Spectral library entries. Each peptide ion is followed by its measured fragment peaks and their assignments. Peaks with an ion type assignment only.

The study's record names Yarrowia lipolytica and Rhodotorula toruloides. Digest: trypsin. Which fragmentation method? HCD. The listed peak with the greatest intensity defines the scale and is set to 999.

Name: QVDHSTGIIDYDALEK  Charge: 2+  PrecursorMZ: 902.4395
```text
mass_to_charge:1657.765 relInt:32 ann:b15
mass_to_charge:1640.737 relInt:47 ann:b15-NH3
mass_to_charge:1576.755 relInt:75 ann:y14
mass_to_charge:1528.716 relInt:35 ann:b14
mass_to_charge:1511.692 relInt:35 ann:b14-NH3
mass_to_charge:1510.716 relInt:26 ann:b14-H2O
mass_to_charge:1461.718 relInt:55 ann:y13
mass_to_charge:1415.646 relInt:58 ann:b13
mass_to_charge:1398.616 relInt:60 ann:b13-NH3
mass_to_charge:1397.623 relInt:23 ann:b13-H2O
mass_to_charge:1344.613 relInt:43 ann:b12
mass_to_charge:1327.580 relInt:73 ann:b12-NH3
mass_to_charge:1326.596 relInt:37 ann:b12-H2O
mass_to_charge:1324.663 relInt:215 ann:y12
mass_to_charge:1237.629 relInt:162 ann:y11
mass_to_charge:1136.581 relInt:148 ann:y10
mass_to_charge:1079.554 relInt:34 ann:y9
mass_to_charge:1066.515 relInt:56 ann:b10
mass_to_charge:1049.486 relInt:84 ann:b10-NH3
mass_to_charge:1048.505 relInt:43 ann:b10-H2O
mass_to_charge:966.477 relInt:141 ann:y8
mass_to_charge:951.488 relInt:46 ann:b9
mass_to_charge:934.462 relInt:77 ann:b9-NH3
mass_to_charge:933.476 relInt:33 ann:b9-H2O
mass_to_charge:893.436 relInt:999 ann:prec-H2O^2+
mass_to_charge:853.392 relInt:91 ann:y7
mass_to_charge:838.406 relInt:106 ann:b8
mass_to_charge:821.381 relInt:84 ann:b8-NH3
mass_to_charge:820.390 relInt:76 ann:b8-H2O
mass_to_charge:788.878 relInt:102 ann:y14^2+
mass_to_charge:738.365 relInt:123 ann:y6
mass_to_charge:731.365 relInt:125 ann:y13^2+
mass_to_charge:725.313 relInt:18 ann:b7
mass_to_charge:722.362 relInt:34 ann:y13-H2O^2+
mass_to_charge:699.320 relInt:73 ann:b13-H2O^2+
mass_to_charge:672.806 relInt:55 ann:b12^2+
mass_to_charge:668.302 relInt:24 ann:b6
mass_to_charge:663.801 relInt:69 ann:b12-H2O^2+
mass_to_charge:651.278 relInt:25 ann:b6-NH3
mass_to_charge:650.292 relInt:24 ann:b6-H2O
mass_to_charge:575.301 relInt:41 ann:y5
mass_to_charge:567.250 relInt:36 ann:b5
mass_to_charge:550.225 relInt:57 ann:b5-NH3
mass_to_charge:549.241 relInt:32 ann:b5-H2O
mass_to_charge:533.762 relInt:22 ann:b10^2+
mass_to_charge:524.761 relInt:18 ann:b10-H2O^2+
mass_to_charge:507.209 relInt:23 ann:internal IDYD
mass_to_charge:480.217 relInt:44 ann:b4
mass_to_charge:465.159 relInt:19 ann:internal DYDA
mass_to_charge:463.194 relInt:71 ann:b4-NH3
mass_to_charge:462.206 relInt:29 ann:b4-H2O
mass_to_charge:460.276 relInt:156 ann:y4
mass_to_charge:399.223 relInt:179 ann:internal GIID
mass_to_charge:394.123 relInt:36 ann:internal DYD
mass_to_charge:389.238 relInt:70 ann:y3
mass_to_charge:371.231 relInt:25 ann:y3-H2O
mass_to_charge:350.134 relInt:18 ann:internal YDA
mass_to_charge:343.160 relInt:21 ann:b3
mass_to_charge:325.149 relInt:46 ann:b3-H2O
mass_to_charge:300.154 relInt:92 ann:internal DAL
mass_to_charge:279.097 relInt:24 ann:internal DY
mass_to_charge:276.154 relInt:116 ann:y2
mass_to_charge:258.144 relInt:90 ann:y2-H2O
mass_to_charge:253.092 relInt:39 ann:internal DH
mass_to_charge:228.134 relInt:18 ann:b2
mass_to_charge:225.097 relInt:32 ann:internal HS
mass_to_charge:200.138 relInt:50 ann:a2
mass_to_charge:147.111 relInt:70 ann:y1
mass_to_charge:136.075 relInt:24 ann:immonium Y
mass_to_charge:130.085 relInt:35 ann:y1-NH3
mass_to_charge:129.101 relInt:43 ann:y1-H2O
mass_to_charge:110.070 relInt:38 ann:immonium H
```
Estimated confidence: 99%